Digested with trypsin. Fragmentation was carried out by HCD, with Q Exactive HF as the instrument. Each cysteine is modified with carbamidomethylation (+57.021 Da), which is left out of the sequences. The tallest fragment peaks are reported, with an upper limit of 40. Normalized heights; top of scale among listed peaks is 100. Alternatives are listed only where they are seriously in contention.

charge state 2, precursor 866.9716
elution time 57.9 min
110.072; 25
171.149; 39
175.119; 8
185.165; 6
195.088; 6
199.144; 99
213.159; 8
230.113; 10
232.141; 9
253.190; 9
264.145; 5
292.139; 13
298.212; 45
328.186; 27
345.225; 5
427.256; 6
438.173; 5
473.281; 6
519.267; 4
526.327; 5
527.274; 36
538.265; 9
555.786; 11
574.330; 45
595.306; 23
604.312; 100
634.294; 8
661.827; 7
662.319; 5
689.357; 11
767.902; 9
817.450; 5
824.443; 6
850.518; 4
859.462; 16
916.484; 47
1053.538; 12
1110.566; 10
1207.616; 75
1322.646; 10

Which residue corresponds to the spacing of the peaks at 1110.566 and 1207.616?
The peaks are 97.050 apart, matching proline (P) with residue mass 97.053.

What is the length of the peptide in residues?
Residues: 18.

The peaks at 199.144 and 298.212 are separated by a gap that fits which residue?
The gap equals 99.068 and corresponds to valine (V), which has a residue mass of 99.068.

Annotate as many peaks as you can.
175.119: y1 +R
232.141: y2 +G
345.225: y3 +I
473.281: y5 +GA
574.330: y6 +T
689.357: y7 +D
859.462: y9 +GI
916.484: y10 +G
1053.538: y11 +H
527.274: y11++
1110.566: y12 +G
555.786: y12++
1207.616: y13 +P
604.312: y13++
1322.646: y14 +D
661.827: y14++
767.902: y16++ +VL
199.144: b2 +VV
298.212: b3 +V
526.327: b5 +LD
817.450: b8 +PGH
595.306: y13-H2O++
171.149: a2
185.165: internal VL-CO
195.088: internal GH
213.159: internal VL
230.113: internal TGA
292.139: internal PGH
328.186: internal VLD
427.256: internal VVLD
519.267: internal PGHGGI
110.072: imm(H)

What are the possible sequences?
VVVLDPGHGGIDTGAIGR, 99%

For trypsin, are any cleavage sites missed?
Zero.

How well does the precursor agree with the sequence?
The calculated m/z equals 866.9707; accordingly, the error equals +1.1 ppm.

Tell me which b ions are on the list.
b2, b3, b5 and b8.